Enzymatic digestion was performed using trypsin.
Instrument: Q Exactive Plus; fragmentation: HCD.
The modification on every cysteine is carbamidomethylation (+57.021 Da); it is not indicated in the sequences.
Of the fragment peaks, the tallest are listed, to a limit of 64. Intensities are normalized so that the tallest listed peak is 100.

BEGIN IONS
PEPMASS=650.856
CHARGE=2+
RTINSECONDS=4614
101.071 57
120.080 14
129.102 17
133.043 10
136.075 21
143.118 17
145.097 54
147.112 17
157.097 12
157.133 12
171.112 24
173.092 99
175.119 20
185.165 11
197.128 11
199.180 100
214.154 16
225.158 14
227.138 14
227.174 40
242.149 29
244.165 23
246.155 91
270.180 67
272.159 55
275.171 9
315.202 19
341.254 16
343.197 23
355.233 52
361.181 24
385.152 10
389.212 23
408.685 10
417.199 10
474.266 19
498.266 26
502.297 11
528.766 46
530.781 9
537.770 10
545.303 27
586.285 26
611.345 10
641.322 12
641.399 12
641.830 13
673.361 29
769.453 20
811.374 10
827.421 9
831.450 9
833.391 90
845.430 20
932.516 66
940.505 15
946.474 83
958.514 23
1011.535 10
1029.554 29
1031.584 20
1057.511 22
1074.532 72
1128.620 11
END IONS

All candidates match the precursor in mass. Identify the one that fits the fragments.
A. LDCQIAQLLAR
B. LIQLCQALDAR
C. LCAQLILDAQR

Answer: B, LIQLCQALDAR. Matched b and y ion counts: 2 for A, 13 for B and 1 for C.

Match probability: 99%
What each peak is: 101.071 Imm-Q, 133.043 Imm-C(cam), 175.119 y1, 199.180 a2, 214.154 internal IQ-CO, 227.174 b2, 242.149 internal IQ, 246.155 y2, 355.233 b3, 361.181 y3, 408.685 y7-NH3 2+, 417.199 y7 2+, 474.266 y4, 528.766 y9-H2O 2+, 537.770 y9 2+, 545.303 y5, 673.361 y6, 833.391 y7, 946.474 y8, 1057.511 y9-NH3, 1074.532 y9
Probable second peptide in the scan: VGLVYQINVAPK [z=2] - 147.112 y1, 157.097 b2, 244.165 y2, 270.180 b3, 315.202 y3, 641.399 y6, 769.453 y7, 932.516 y8, 1031.584 y9